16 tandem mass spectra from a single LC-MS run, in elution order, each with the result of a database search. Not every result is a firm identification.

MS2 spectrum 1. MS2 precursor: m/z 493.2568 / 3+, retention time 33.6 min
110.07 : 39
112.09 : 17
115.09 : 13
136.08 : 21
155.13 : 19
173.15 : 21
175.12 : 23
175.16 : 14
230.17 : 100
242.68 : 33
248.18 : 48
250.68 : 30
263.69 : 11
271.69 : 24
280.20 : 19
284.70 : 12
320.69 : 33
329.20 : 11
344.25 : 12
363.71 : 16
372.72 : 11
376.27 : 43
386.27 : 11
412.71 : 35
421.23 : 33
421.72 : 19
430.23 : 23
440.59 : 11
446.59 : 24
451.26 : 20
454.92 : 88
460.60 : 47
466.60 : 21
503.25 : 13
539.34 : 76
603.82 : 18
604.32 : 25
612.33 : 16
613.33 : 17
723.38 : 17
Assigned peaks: imm. R-NH3 (112.09) | imm. Y (136.08) | whole tag (230.17) | b2 2+ (271.69) | b3-NH3 2+ (320.69) | b3 2+ (329.20) | b4-H3PO4 2+ (363.71) | y1 (376.27) | b1 (386.27) | b5-H3PO4 2+ (421.23) | precursor-H3PO4 3+ (460.60) | y2 (539.34) | y4-H3PO4 (723.38)
Match: [+229.1629]-RRDS[+79.9663]DYK[+229.1629] 98%
Calculated monoisotopic mass: 1476.7492 Da
Neutral mass: 1476.749 Da

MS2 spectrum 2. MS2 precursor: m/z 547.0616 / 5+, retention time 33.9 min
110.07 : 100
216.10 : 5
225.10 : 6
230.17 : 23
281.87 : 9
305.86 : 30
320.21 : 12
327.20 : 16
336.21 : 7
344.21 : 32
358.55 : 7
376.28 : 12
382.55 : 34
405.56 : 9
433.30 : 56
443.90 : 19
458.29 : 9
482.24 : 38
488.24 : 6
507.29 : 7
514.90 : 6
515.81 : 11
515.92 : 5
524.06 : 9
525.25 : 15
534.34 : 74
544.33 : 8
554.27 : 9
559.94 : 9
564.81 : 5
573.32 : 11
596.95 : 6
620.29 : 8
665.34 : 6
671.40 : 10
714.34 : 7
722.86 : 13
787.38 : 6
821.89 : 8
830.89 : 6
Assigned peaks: imm. H (110.07) | internal-SQ (216.10) | internal-SH (225.10) | whole tag (230.17) | b4 3+ (305.86) | y4-H2O 2+ (327.20) | y4 2+ (336.21) | b5 3+ (344.21) | y1 (376.28) | b6 3+ (382.55) | y2 (433.30) | b4 2+ (458.29) | b5-NH3 2+ (507.29) | b9 3+ (514.90) | b5 2+ (515.81) | y3 (534.34) | b6-NH3 2+ (564.81) | b6 2+ (573.32) | b8-H3PO4 2+ (665.34) | y4 (671.40) | b9-H3PO4 2+ (722.86) | b10-H3PO4 2+ (787.38) | b11-H3PO4 2+ (830.89)
Match: [+229.1629]-GRK[+229.1629]DDDS[+79.9663]DDESQSSHTGK[+229.1629] 99%
Calculated monoisotopic mass: 2730.2702 Da
Neutral mass: 2730.272 Da

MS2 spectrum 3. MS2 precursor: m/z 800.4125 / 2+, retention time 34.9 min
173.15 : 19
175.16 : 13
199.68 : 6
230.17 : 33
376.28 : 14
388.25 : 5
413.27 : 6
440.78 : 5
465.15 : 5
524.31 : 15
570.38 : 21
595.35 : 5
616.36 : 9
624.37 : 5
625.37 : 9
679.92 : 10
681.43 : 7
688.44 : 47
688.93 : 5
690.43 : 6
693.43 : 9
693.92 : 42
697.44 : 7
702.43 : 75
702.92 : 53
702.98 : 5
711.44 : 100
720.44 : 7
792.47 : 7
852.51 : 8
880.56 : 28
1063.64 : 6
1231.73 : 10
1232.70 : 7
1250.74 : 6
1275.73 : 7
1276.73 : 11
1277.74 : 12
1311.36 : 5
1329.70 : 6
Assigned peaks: whole tag (230.17) | y1 (376.28) | y6 2+ (440.78) | y3 (570.38) | y6 (880.56)
Match: [+229.1629]-S[+79.9663]RS[+79.9663]PGRPPK[+229.1629] 90%
Calculated monoisotopic mass: 1598.8101 Da
Neutral mass: 1598.810 Da

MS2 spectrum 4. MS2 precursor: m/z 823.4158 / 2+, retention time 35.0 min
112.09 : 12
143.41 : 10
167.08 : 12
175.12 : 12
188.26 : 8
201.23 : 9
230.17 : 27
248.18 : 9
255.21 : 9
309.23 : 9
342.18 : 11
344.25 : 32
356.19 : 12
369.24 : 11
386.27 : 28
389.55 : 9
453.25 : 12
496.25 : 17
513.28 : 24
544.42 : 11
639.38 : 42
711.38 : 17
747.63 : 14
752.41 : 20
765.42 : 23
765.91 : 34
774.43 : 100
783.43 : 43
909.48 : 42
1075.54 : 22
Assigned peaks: imm. R-NH3 (112.09) | y1 (175.12) | whole tag (230.17) | y3-NH3 (342.18) | y7 2+ (356.19) | b1 (386.27) | y5-NH3 (496.25) | y5 (513.28) | b4-H3PO4 (639.38) | y7 (711.38) | precursor-H3PO4 2+ (774.43) | y9 (909.48) | y11-H3PO4 (1075.54)
Match: [+229.1629]-RSPS[+79.9663]PTPTPGPSR 95%
Calculated monoisotopic mass: 1644.8188 Da
Neutral mass: 1644.817 Da

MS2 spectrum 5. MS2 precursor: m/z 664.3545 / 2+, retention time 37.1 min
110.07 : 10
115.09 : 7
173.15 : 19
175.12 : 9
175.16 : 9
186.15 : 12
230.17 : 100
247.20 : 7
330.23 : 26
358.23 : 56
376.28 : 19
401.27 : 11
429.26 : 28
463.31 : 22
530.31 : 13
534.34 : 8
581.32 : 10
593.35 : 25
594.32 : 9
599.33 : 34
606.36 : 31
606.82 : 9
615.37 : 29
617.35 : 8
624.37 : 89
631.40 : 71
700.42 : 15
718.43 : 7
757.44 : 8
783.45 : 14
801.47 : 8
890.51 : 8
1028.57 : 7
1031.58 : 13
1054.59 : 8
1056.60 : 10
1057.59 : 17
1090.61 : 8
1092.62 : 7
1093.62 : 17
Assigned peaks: whole tag (230.17) | a1 (330.23) | b1 (358.23) | y1 (376.28) | a2 (401.27) | b2 (429.26) | y2 (463.31) | b3 (530.31) | y3 (534.34) | b4-H3PO4 (599.33) | precursor-H3PO4 2+ (615.37) | y4 (631.40) | y5-H3PO4 (700.42) | y6-H3PO4 (801.47)
Match: [+229.1629]-QATS[+79.9663]PASK[+229.1629] 98%
Calculated monoisotopic mass: 1326.6950 Da
Neutral mass: 1326.694 Da

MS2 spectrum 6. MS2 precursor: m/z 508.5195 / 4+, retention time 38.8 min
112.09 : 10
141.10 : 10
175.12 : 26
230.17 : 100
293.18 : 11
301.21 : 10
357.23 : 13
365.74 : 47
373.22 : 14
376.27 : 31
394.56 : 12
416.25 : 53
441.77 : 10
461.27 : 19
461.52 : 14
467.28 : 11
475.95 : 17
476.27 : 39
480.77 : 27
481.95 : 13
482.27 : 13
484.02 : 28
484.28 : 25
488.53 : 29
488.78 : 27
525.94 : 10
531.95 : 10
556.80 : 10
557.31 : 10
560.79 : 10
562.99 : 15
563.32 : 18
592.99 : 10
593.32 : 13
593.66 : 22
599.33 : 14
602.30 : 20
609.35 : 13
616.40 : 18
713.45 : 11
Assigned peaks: imm. R-NH3 (112.09) | whole tag (230.17) | y4-NH3 2+ (357.23) | y4 2+ (365.74) | y1 (376.27) | b3 2+ (416.25) | b4 2+ (480.77) | precursor-H3PO4 4+ (484.02) | precursor-H3PO4 4+ iso1 (484.28) | b6-H3PO4 2+ (602.30) | y3-NH3 (616.40) | y4-NH3 (713.45)
Match: [+229.1629]-EK[+229.1629]DEC[+57.0215]T[+79.9663]PTRK[+229.1629] 98%
Calculated monoisotopic mass: 2030.0476 Da
Neutral mass: 2030.049 Da

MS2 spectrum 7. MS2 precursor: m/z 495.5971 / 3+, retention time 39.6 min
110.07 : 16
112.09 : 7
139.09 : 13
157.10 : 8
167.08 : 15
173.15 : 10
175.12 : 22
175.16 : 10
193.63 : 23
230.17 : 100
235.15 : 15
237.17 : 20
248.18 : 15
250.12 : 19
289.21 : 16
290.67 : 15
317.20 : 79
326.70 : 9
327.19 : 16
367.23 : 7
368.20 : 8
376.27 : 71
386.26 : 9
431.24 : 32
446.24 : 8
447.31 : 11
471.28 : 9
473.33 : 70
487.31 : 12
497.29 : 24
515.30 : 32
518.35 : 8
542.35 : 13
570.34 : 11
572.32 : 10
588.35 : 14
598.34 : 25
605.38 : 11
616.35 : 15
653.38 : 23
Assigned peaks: whole tag (230.17) | y2 2+ (237.17) | a1 (289.21) | b1 (317.20) | y1 (376.27) | a2 (386.26) | y2 (473.33) | a3 (487.31) | b3-H2O (497.29) | b3 (515.30) | y3-H3PO4 (542.35) | a4 (588.35) | b4-H2O (598.34) | b4 (616.35)
Match: [+229.1629]-SPTTTQS[+79.9663]PK[+229.1629] 95%
Calculated monoisotopic mass: 1483.7689 Da
Neutral mass: 1483.769 Da

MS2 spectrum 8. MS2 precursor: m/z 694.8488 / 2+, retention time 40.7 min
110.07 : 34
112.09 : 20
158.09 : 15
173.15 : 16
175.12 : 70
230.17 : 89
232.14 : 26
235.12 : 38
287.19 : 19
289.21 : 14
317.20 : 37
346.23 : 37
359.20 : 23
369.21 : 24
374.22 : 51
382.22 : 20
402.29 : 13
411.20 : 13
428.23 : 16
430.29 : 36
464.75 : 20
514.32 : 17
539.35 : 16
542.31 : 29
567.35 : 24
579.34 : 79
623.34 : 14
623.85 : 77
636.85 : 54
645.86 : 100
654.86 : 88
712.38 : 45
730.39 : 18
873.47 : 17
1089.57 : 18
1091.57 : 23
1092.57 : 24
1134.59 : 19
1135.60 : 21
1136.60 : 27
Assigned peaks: imm. H (110.07) | imm. R-NH3 (112.09) | y1-NH3 (158.09) | y1 (175.12) | whole tag (230.17) | y2 (232.14) | b1 (287.19) | a2 (346.23) | b2 (374.22) | a4 (514.32) | b4 (542.31) | y5 (579.34) | precursor-H3PO4 2+ (645.86) | b6-H3PO4 (712.38)
Match: [+229.1629]-GSPATS[+79.9663]PHLGR 95%
Calculated monoisotopic mass: 1387.6812 Da
Neutral mass: 1387.683 Da

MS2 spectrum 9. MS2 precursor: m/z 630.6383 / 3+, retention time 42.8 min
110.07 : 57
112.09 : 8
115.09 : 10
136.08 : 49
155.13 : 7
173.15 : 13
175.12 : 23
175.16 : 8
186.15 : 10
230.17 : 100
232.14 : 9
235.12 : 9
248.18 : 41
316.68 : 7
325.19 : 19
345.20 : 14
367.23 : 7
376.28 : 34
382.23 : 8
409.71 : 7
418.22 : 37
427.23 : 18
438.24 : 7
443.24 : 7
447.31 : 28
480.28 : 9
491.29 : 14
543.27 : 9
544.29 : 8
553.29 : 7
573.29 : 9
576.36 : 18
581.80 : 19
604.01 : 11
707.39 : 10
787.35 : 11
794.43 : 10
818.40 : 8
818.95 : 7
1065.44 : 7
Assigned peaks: imm. H (110.07) | imm. R-NH3 (112.09) | imm. Y (136.08) | whole tag (230.17) | b4-H3PO4 2+ (325.19) | y4-H2O 2+ (345.20) | b1 (367.23) | y1 (376.28) | b6-H3PO4 2+ (418.22) | y2 (447.31) | b8-H3PO4 2+ (543.27) | y3 (576.36) | y4 (707.39) | y5 (794.43)
Match: [+229.1629]-HRGS[+79.9663]ADYSMEAK[+229.1629] 98%
Calculated monoisotopic mass: 1888.8908 Da
Neutral mass: 1888.893 Da

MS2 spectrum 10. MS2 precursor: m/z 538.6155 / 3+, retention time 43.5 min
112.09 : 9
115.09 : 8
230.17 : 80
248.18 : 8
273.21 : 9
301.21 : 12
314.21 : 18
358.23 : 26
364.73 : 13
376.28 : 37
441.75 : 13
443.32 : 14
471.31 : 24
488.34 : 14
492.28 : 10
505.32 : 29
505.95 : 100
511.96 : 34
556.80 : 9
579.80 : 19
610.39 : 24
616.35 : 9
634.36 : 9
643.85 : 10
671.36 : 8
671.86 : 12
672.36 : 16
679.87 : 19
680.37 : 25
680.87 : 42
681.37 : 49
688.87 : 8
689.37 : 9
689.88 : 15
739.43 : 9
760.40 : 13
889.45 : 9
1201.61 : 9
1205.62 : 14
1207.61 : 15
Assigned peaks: imm. R-NH3 (112.09) | whole tag (230.17) | a1 (273.21) | b1 (301.21) | b4 2+ (314.21) | b2 (358.23) | y1 (376.28) | b7-H3PO4 2+ (441.75) | a3 (443.32) | b3 (471.31) | y2 (505.32) | precursor-H3PO4 3+ (505.95) | b4-NH3 (610.39) | y3-H2O (616.35) | y3 (634.36) | b5-NH3 (739.43) | y5-H3PO4 (760.40) | y6-H3PO4 (889.45)
Match: [+229.1629]-AGLREGS[+79.9663]EEK[+229.1629] 99%
Calculated monoisotopic mass: 1612.8227 Da
Neutral mass: 1612.825 Da

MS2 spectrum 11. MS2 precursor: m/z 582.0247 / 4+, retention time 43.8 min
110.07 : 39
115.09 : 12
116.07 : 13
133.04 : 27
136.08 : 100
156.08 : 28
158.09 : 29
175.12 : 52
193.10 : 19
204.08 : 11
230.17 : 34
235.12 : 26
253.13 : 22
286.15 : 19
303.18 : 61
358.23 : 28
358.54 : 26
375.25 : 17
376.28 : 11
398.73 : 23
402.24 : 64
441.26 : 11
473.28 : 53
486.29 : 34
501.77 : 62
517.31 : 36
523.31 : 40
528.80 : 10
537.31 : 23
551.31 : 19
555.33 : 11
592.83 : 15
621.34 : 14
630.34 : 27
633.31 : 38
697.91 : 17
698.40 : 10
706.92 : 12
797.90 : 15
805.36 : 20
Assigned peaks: imm. H (110.07) | imm. C(cam) (133.04) | imm. Y (136.08) | y1-NH3 (158.09) | y1 (175.12) | whole tag (230.17) | y3-NH3 (286.15) | y3 (303.18) | b2 (358.23) | b6 2+ (398.73) | y4 (402.24) | y5 (473.28) | b3 (486.29) | b8-H3PO4 2+ (501.77) | b9-H3PO4 2+ (551.31) | b11-H3PO4 2+ (630.34) | y6 (633.31) | b14-H3PO4 2+ (797.90) | y8 (805.36)
Match: [+229.1629]-GAQPGRHS[+79.9663]VTGYGDC[+57.0215]AVGAR 98%
Calculated monoisotopic mass: 2324.0684 Da
Neutral mass: 2324.070 Da

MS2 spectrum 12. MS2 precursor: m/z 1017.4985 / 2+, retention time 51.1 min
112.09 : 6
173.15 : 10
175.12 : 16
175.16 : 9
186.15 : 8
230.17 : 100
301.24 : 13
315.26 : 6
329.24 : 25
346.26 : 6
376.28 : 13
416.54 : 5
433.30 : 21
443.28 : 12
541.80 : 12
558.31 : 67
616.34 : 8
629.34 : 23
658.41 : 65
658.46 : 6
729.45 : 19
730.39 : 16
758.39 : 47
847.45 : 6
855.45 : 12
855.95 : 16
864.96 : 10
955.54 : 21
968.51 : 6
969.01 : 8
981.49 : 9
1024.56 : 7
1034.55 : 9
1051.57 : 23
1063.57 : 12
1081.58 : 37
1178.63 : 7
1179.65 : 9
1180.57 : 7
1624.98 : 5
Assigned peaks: whole tag (230.17) | a1 (301.24) | b1 (329.24) | y1 (376.28) | y2 (433.30) | b2 (443.28) | b3 (558.31) | b4 (629.34) | y4 (658.41) | y5 (729.45) | a5 (730.39) | b5 (758.39) | y7 (955.54) | precursor-H3PO4 2+ (968.51) | precursor-H3PO4 2+ iso1 (969.01) | b8-H3PO4 (981.49) | y8-H3PO4 (1024.56) | y9-H3PO4 (1081.58) | y10-H3PO4 (1178.63) | y10-H3PO4 iso1 (1179.65)
Match: [+229.1629]-VNDAEPGS[+79.9663]PEAPQGK[+229.1629] 99%
Calculated monoisotopic mass: 2032.9872 Da
Neutral mass: 2032.982 Da

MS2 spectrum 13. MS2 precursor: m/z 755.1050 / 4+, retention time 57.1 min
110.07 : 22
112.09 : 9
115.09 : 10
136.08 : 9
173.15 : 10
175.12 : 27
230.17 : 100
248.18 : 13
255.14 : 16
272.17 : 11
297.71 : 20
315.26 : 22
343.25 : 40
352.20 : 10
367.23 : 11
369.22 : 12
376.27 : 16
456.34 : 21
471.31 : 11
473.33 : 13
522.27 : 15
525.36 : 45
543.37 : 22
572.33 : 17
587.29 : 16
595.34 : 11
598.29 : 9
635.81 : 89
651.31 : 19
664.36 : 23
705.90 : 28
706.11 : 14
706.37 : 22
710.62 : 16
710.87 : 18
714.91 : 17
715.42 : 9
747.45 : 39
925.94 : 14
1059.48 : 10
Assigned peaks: imm. R-NH3 (112.09) | imm. Y (136.08) | y1 (175.12) | whole tag (230.17) | y2-NH3 (255.14) | y2 (272.17) | a1 (315.26) | b1 (343.25) | b2 (456.34) | y4 (522.27) | b3-H3PO4 (525.36) | y10 2+ (587.29) | a3 (595.34) | y11 2+ (635.81) | y5 (651.31) | y9-NH3 (1059.48)
Match: [+229.1629]-IIS[+79.9663]PGSSTPSSTRS[+79.9663]PPPGRDESYPR 25%; [+229.1629]-IISPGS[+79.9663]STPSSTRS[+79.9663]PPPGRDESYPR 15%; [+229.1629]-IISPGSST[+79.9663]PSSTRS[+79.9663]PPPGRDESYPR 10%; [+229.1629]-IISPGSS[+79.9663]TPSSTRS[+79.9663]PPPGRDESYPR 5%
Localization is not certain.
Neutral mass: 3016.391 Da

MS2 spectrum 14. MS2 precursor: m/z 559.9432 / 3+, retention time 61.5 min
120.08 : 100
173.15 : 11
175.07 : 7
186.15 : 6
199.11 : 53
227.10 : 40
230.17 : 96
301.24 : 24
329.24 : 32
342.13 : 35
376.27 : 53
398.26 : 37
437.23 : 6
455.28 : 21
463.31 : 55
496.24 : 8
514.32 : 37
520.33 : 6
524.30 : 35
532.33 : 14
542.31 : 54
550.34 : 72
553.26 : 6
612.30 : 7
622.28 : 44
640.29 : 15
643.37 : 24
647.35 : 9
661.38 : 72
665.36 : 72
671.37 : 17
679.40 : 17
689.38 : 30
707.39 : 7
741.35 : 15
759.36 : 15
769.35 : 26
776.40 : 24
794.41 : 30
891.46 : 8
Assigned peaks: imm. F (120.08) | internal-SS (175.07) | internal-PE-CO (199.11) | internal-PE (227.10) | whole tag (230.17) | a1 (301.24) | b1 (329.24) | internal-PED (342.13) | y1 (376.27) | b2-H3PO4 (398.26) | y6-H2O 2+ (437.23) | b3-H3PO4 (455.28) | y2 (463.31) | b2 (496.24) | y3-H2O (532.33) | b4-H3PO4 (542.31) | y3 (550.34) | b3 (553.26) | a4 (612.30) | b4-H2O (622.28) | b4 (640.29) | y4-H2O (647.35) | y4 (665.36) | b5-H3PO4 (689.38) | b5-H2O (769.35) | y5-H2O (776.40) | y5 (794.41) | y6 (891.46)
Match: [+229.1629]-VS[+79.9663]GSFPEDSSK[+229.1629] 99%
Calculated monoisotopic mass: 1676.8064 Da
Neutral mass: 1676.808 Da

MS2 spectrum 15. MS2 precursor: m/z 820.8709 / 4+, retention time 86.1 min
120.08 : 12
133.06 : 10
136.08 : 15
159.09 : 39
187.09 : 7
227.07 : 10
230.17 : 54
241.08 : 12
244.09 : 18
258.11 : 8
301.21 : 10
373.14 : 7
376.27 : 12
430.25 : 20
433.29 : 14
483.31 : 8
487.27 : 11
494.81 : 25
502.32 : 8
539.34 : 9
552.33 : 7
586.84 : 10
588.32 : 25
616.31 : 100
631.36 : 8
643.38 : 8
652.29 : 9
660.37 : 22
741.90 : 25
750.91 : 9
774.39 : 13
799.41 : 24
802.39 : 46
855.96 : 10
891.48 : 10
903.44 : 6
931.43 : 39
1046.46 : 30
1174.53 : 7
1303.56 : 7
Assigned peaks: imm. F (120.08) | imm. Y (136.08) | imm. W (159.09) | whole tag (230.17) | internal-DQ (244.09) | internal-QE (258.11) | b1 (301.21) | internal-EDQ (373.14) | y1 (376.27) | b2 (430.25) | y2 (433.29) | b3 (487.27) | y5-H3PO4 2+ (494.81) | y3-H3PO4 (502.32) | y6-H3PO4 2+ (552.33) | a4 (588.32) | b4 (616.31) | y4-H3PO4 (631.36) | a5 (774.39) | b5 (802.39) | a6 (903.44) | b6 (931.43) | b7 (1046.46) | b8 (1174.53) | b9 (1303.56)
Match: [+229.1629]-AEGEWEDQEALDY[+79.9663]FSDK[+229.1629]ES[+79.9663]GK[+229.1629] 55%; [+229.1629]-AEGEWEDQEALDYFS[+79.9663]DK[+229.1629]ES[+79.9663]GK[+229.1629] 45%
Localization is not certain.
Neutral mass: 3279.454 Da

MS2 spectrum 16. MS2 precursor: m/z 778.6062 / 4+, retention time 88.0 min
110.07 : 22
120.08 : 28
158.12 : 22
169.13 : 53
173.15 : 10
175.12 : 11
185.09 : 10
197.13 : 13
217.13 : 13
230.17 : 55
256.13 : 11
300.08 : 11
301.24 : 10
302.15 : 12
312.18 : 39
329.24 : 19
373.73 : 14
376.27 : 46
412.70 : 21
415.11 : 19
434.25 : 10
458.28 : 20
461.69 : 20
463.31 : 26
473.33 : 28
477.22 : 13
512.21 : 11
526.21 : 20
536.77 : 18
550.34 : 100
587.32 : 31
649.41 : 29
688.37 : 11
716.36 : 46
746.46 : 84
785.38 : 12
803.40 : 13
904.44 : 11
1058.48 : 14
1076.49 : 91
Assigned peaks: imm. F (120.08) | internal-PV-CO (169.13) | internal-PV (197.13) | whole tag (230.17) | a1 (301.24) | internal-PFG (302.15) | b1 (329.24) | y5 2+ (373.73) | y1 (376.27) | b2 (458.28) | y2 (463.31) | y3 (550.34) | b3 (587.32) | y4 (649.41) | a4 (688.37) | b4 (716.36) | y5 (746.46) | b5-H2O (785.38) | b5 (803.40) | b6 (904.44) | b8-H2O (1058.48) | b8 (1076.49)
Match: [+229.1629]-VEEESTGDPFGFDS[+79.9663]DDESLPVSSK[+229.1629] 50%; [+229.1629]-VEEESTGDPFGFDSDDES[+79.9663]LPVSSK[+229.1629] 45%
Localization is not certain.
Neutral mass: 3110.396 Da

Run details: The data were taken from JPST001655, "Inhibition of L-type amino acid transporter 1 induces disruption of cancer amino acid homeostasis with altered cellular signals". Origin (species): Homo sapiens. Recorded for this sample: material: biliary tract cancer cells; strain: KKU-100; time: 15 min; extract: Fe(III)-IMAC phosphopeptide enrichment. The proteins had been digested by trypsin. Note that the instrument was Q Exactive.